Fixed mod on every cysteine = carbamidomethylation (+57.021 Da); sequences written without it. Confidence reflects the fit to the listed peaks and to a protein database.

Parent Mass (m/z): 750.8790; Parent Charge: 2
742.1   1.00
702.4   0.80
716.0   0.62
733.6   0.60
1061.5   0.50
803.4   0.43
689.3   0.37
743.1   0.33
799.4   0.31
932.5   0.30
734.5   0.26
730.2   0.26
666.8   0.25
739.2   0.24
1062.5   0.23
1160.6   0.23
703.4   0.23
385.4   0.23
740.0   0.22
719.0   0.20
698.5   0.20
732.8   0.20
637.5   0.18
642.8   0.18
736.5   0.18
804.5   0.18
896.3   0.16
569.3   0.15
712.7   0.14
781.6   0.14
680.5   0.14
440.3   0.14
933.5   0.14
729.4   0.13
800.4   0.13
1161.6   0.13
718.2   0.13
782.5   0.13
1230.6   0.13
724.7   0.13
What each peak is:
- y6, 702.4
- y7, 803.4
- y8, 932.5
- y9, 1061.5
- y10, 1160.6
- y11^2, 637.5
- b4, 440.3
- b5, 569.3
- b6, 698.5
- b7, 799.4
- b6-H2O, 680.5
- prec-H2O^2, 742.1
- y6 13C, 703.4
- b7 13C, 800.4
- y7 13C, 804.5
- y8 13C, 933.5
- y9 13C, 1062.5
- y10 13C, 1161.6
Candidate: LNIVEETPSDDLR [high, 99%]
Modified residues: none
Chemical formula: C63H105N17O25
Calculated monoisotopic mass: 1499.7468 Da
Precursor error: -2.2 ppm
Observed mass: 1499.743 Da
Stretches of unproven order: L1-N2, P8-R13

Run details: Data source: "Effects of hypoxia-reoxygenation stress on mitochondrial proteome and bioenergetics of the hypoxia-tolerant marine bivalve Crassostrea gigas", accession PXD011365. This one is from Magallana gigas. The sample: material: gill mitochondria; extract: phosphoprotein-enriched mitochondrial proteins. The protein sample was treated with trypsin for digestion. Fragments were measured at unit resolution, so match them within 0.5 m/z.